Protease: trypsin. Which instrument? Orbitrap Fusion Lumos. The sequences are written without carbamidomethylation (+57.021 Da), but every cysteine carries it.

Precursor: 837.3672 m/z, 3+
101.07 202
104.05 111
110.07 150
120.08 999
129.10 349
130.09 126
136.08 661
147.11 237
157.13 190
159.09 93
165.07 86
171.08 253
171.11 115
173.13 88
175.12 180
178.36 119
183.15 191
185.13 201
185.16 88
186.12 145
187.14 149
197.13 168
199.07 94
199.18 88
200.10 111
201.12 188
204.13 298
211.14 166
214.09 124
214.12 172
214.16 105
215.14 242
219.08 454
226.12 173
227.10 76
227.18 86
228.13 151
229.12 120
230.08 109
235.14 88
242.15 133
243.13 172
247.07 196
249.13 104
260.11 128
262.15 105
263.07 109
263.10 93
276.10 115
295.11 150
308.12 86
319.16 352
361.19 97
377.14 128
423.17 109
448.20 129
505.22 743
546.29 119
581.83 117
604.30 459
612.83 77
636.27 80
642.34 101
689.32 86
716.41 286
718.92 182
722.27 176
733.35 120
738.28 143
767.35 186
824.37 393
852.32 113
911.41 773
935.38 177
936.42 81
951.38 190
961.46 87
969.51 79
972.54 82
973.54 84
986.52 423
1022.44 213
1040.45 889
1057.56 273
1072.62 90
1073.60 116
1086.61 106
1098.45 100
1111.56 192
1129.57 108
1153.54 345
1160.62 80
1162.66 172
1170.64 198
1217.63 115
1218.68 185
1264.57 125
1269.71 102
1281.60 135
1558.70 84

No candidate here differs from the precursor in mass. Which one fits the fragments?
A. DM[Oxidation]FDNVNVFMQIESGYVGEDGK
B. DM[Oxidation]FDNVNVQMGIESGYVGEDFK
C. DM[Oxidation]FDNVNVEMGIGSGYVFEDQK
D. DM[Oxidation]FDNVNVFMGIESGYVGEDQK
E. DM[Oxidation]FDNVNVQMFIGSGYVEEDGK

Answer: A
Matched b and y ions stand at 17 for A, 5 for B, 5 for C, 8 for D and 10 for E.

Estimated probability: 0.98
Fragment annotation:
120.08,imm. F
1040.45,y10+
911.41,y9+
505.22,y5+
136.08,imm. Y
604.30,y6+
824.37,y8+
319.16,y3+
129.10,y1-H2O+
1153.54,y11+
204.13,y2+
215.14,internal-IE-CO
147.11,y1+
1022.44,y10-H2O+
101.07,imm. Q
951.38,b8+
767.35,y7+
243.13,internal-IE
214.12,internal-NV
295.11,internal-M[Oxidation]F
186.12,y2-H2O+
738.28,b6+
1281.60,y12+
242.15,internal-QI
448.20,y4+
377.14,internal-FDN
260.11,internal-MQ
130.09,y1-NH3+
1264.57,y12-NH3+
852.32,b7+
104.05,imm. M
230.08,internal-DN
263.07,b2+
214.16,internal-QI-CO
1098.45,b9+
361.19,internal-NVF
199.07,b2-CH4SO+
263.10,internal-FD
308.12,internal-SGY